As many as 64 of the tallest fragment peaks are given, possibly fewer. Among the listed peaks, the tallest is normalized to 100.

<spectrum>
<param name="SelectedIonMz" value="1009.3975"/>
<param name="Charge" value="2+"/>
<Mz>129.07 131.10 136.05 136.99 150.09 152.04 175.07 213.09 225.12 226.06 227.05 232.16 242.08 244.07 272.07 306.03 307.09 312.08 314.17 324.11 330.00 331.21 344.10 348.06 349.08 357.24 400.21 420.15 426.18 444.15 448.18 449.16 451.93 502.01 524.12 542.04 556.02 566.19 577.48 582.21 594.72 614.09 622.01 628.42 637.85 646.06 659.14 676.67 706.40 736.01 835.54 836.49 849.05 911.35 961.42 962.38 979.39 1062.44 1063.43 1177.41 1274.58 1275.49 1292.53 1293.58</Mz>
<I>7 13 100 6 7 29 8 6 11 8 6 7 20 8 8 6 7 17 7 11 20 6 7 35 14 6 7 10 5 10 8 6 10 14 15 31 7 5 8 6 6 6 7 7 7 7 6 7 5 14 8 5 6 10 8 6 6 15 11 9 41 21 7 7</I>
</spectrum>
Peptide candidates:
* LQDSSDPDT[+79.9663]GSEEEVSSR [55%]
* LQDSSDPDTGS[+79.9663]EEEVSSR [30%]
* LQDSS[+79.9663]DPDTGSEEEVSSR [10%]
The peaks do not settle the modification site.
From protein: Rho guanine nucleotide exchange factor 2 (Arhgef2, Q60875)
Protein positions: 936-953
Taxon: Mus musculus
Marked peaks (best match): 175.07 is y(1) +R, 448.18 is y(4) +VSS, 706.40 is y(6) +EE, 979.39 is y(9) +GSE, 242.08 is b(2) +LQ, 357.24 is b(3) +D, 444.15 is b(4) +S, 244.07 is y(2)-H2O, 961.42 is y(9)-H2O, 1062.44 is y(10)-H3PO4, 1177.41 is y(11)-H3PO4, 1274.58 is y(12)-H3PO4, 637.85 is y(12)-H3PO4++, 225.12 is b(2)-NH3, 426.18 is b(4)-H2O, 1063.43 is y(10)-H3PO4 isotope

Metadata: Sample from Mus musculus. The experiment used Orbitrap Fusion Lumos as its mass spectrometer. Fragment m/z values are accurate only to about 0.5.